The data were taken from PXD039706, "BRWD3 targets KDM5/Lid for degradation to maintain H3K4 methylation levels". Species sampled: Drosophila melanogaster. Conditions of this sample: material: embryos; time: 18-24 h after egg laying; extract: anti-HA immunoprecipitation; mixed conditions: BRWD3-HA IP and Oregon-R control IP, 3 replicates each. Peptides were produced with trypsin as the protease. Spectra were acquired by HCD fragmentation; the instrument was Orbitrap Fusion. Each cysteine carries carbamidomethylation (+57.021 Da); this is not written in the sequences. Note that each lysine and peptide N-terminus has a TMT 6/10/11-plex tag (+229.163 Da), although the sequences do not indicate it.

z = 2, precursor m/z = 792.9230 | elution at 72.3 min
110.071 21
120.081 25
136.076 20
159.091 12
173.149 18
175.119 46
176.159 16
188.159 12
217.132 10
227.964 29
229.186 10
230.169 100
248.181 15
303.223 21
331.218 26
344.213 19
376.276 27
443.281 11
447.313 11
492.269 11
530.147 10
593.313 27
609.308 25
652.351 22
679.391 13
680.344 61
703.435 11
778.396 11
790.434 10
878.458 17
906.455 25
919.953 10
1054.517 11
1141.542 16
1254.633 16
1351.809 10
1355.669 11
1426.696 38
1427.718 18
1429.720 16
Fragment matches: 175.119 (y1), 679.391 (y5), 1054.517 (y8), 1141.542 (y9), 1254.633 (y10), 331.218 (b1), 778.396 (b5), 906.455 (b6), 303.223 (a1), 878.458 (a6), 120.081 (imm(F)), 230.169 (cleaved tag)
Rank 1: TLSSCQPFFIR (almost certain)
Mods: only the fixed ones
Formula: C69[13C]4H114N17[15N]O19S
Calculated mass: 1583.8333 Da
Intensity explained: 39%
Bond coverage: 6 of 10
Source protein: Myosin-VIIa (ck, Q9V3Z6)
Organism: Drosophila melanogaster
Order not fixed by the main ion series: S4-C5, P7-I10